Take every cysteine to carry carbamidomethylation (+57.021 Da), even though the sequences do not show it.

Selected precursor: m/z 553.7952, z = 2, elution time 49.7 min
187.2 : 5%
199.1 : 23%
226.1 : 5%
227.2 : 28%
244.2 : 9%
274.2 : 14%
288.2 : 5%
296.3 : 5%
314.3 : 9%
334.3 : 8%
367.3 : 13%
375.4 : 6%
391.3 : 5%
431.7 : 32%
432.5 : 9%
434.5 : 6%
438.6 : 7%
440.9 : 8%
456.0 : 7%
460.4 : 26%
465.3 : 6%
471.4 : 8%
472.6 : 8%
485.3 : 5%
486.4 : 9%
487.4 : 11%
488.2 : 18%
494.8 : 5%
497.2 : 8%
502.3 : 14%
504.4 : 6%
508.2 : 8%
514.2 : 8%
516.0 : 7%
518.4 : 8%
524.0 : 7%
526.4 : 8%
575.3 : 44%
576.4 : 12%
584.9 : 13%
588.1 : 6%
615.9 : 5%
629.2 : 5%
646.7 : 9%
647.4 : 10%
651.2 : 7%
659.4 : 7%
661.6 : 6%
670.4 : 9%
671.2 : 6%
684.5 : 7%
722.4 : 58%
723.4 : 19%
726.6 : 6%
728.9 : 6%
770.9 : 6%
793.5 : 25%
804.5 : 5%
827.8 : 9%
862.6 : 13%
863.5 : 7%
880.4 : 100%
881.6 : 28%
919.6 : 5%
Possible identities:
- LLSAFDGEVR (confidence 0.99)
Calculated monoisotopic mass: 1105.5768 Da | Error: -0.8 ppm | Explained intensity: 59% | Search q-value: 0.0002 | Observed mass: 1105.576 Da
Assignments:
  199.1 a2+
  227.2 b2+
  274.2 y2+
  288.2 y5++
  296.3 b3-H2O+
  314.3 b3+
  367.3 b4-H2O+
  431.7 y8-H2O++
  440.9 y8++
  460.4 y4+
  497.2 y9++
  514.2 b5-H2O+
  575.3 y5+
  576.4 y5+ M+1
  647.4 b6+
  722.4 y6+
  723.4 y6+ M+1
  793.5 y7+
  880.4 y8+
  881.6 y8+ M+1

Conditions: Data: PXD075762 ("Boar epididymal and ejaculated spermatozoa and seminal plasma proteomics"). Source organism: Sus scrofa domesticus. Sample details: strain: Pietrain; material: ejaculated spermatozoa; health: mature fertile; fraction: gel band 3; extract: SDS extraction, SDS-PAGE in-gel tryptic digest. Protease for the digest: trypsin. How were the spectra acquired? On LTQ Orbitrap Velos, using CID. Fragments were measured at unit resolution, so match them within 0.5 m/z.